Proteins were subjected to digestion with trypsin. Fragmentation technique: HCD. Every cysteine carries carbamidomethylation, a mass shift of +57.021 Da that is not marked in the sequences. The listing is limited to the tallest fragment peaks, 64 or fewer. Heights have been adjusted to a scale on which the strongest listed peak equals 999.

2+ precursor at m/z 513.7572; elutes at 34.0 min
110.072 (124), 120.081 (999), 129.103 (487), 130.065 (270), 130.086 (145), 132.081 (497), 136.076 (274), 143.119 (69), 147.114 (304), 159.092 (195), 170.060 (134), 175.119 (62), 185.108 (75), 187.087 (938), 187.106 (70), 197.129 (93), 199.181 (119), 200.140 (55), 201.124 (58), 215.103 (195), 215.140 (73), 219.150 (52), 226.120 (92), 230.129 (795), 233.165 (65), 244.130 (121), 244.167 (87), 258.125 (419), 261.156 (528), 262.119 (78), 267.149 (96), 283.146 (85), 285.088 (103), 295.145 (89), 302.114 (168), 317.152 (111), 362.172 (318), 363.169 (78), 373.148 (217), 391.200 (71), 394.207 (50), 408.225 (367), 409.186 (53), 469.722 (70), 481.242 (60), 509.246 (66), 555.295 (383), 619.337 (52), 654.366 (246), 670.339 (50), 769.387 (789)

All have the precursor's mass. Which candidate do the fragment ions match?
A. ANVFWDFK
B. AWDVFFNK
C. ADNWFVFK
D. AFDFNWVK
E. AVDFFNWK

AWDVFFNK (B). b and y ions matched: 1 for A, 8 for B, 1 for C, 1 for D and 1 for E.

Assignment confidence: 0.99
Fragment ions:
* 147.114 = y1
* 261.156 = y2
* 408.225 = y3
* 555.295 = y4
* 654.366 = y5
* 769.387 = y6
* 258.125 = b2
* 373.148 = b3
* 129.103 = y1-H2O
* 130.086 = y1-NH3
* 244.130 = y2-NH3
* 391.200 = y3-NH3
* 469.722 = y7-NH3 2+
* 230.129 = a2
* 187.106 = DV-CO internal
* 215.103 = DV internal
* 262.119 = FN internal
* 267.149 = FF-CO internal
* 295.145 = FF internal
* 302.114 = WD internal
* 362.172 = DVF internal
* 409.186 = FFN internal
* 120.081 = immonium F
* 159.092 = immonium W